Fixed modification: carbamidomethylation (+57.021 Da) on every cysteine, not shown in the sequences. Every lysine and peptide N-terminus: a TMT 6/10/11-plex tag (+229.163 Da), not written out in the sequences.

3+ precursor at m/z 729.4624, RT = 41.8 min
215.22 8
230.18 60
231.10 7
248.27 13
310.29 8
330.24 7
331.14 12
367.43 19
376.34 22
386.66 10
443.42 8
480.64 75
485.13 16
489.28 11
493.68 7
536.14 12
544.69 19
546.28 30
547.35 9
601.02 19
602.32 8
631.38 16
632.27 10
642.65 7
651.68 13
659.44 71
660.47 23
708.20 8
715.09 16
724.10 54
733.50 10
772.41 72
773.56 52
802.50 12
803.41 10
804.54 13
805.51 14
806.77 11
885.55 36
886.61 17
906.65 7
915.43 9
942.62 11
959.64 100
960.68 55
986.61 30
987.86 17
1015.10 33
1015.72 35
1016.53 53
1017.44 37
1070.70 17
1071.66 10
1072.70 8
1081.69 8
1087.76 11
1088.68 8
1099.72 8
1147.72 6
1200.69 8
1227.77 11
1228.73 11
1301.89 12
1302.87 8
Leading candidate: TGTGLLLTLQPEKK, probability 0.99
Bonds covered: 11 of 13
Taxon: Mus musculus
Measured neutral mass: 2185.365 Da
Stretches of unproven order: G2-T3, P11-E12
Matched peaks: b5++ = 330.24; b1 = 331.14; y2++ = 367.43; y1 = 376.34; b7++ = 443.42; y4++ = 480.64; b3 = 489.28; b8++ = 493.68; b4 = 546.28; b4 isotope = 547.35; a5 = 631.38; y7-H2O++ = 642.65; y7++ = 651.68; b5 = 659.44; b5 isotope = 660.47; y8++ = 708.20; y2 = 733.50; b6 = 772.41; b7 = 885.55; b7 isotope = 886.61; y4-NH3 = 942.62; y4 = 959.64; y4 isotope = 960.68; b8 = 986.61; y5-NH3 = 1070.70; y5-NH3 isotope = 1071.66; b9-H2O = 1081.69; y5 = 1087.76; y5 isotope = 1088.68; b9 = 1099.72; y6 = 1200.69; b10 = 1227.77; y7 = 1301.89; y7 isotope = 1302.87

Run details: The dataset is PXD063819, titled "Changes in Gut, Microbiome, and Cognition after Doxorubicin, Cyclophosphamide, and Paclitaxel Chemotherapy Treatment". Taxonomy: Mus musculus. Digestion enzyme: trypsin. Acquired on Orbitrap Eclipse. Fragment m/z values are accurate only to about 0.5.